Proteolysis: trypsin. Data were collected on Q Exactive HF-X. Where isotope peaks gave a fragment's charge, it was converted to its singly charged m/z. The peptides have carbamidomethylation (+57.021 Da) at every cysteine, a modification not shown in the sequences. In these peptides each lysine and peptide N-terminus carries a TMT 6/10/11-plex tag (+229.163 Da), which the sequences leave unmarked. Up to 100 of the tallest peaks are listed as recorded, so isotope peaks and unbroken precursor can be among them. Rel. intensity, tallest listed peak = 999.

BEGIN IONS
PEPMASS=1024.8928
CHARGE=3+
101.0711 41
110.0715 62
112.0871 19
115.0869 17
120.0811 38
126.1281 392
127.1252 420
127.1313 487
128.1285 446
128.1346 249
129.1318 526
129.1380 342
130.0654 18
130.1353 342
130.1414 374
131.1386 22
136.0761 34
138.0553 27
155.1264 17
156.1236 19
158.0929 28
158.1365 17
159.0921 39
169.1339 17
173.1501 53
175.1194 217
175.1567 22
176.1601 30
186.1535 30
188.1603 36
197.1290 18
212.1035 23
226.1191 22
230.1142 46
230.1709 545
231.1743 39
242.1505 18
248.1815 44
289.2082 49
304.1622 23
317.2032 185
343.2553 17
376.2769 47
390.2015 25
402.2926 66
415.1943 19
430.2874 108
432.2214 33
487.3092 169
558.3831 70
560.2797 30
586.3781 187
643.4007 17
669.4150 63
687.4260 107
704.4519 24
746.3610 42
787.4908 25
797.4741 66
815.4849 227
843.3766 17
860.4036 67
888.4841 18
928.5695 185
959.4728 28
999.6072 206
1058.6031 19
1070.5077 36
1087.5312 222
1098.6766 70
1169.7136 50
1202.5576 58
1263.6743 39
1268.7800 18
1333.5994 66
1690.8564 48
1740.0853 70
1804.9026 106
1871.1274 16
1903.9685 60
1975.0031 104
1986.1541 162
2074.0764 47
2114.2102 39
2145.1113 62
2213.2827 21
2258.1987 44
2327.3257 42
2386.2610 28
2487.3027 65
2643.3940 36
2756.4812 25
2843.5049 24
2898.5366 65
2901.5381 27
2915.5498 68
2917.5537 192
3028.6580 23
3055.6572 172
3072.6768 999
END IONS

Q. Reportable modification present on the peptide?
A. The answer is no.

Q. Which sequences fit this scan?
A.
1) SLGVTQLAVAVNKMDQVNWQQER, 99%

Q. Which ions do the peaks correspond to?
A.
imm Q	101.0711
imm R-NH3	112.0871
tag reporter	126.1281
tag reporter	127.1252
tag reporter	127.1313
tag reporter	128.1285
tag reporter	128.1346
tag reporter	129.1318
tag reporter	129.1380
tag reporter	130.1353
tag reporter	130.1414
tag reporter	131.1386
y1-NH3	158.0929
imm W	159.0921
y1	175.1194
internal-TQ-H2O	212.1035
internal-TQ	230.1142
tag ion	230.1709
tag ion 13C	231.1743
internal-QL	242.1505
a1	289.2082
y2	304.1622
b1	317.2032
a2	402.2926
y3-NH3	415.1943
b2	430.2874
y3	432.2214
b3	487.3092
a4	558.3831
y4	560.2797
b4	586.3781
b5-H2O	669.4150
b5	687.4260
y5	746.3610
a6	787.4908
b6-H2O	797.4741
b6	815.4849
y6-NH3	843.3766
y6	860.4036
b7	928.5695
y7	959.4728
b8	999.6072
y8-NH3	1070.5077
y8	1087.5312
b9	1098.6766
b10	1169.7136
y9	1202.5576
b11	1268.7800
y10	1333.5994
y11	1690.8564
b13	1740.0853
y12	1804.9026
b14	1871.1274
y13	1903.9685
y14	1975.0031
b15	1986.1541
y15	2074.0764
b16	2114.2102
y16	2145.1113
b17	2213.2827
y17	2258.1987
b18	2327.3257
y18	2386.2610
y19	2487.3027
y21	2643.3940
y22	2756.4812
prec	3072.6768

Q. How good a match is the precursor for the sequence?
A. Theoretical m/z 1024.8937; mass error -0.8 ppm.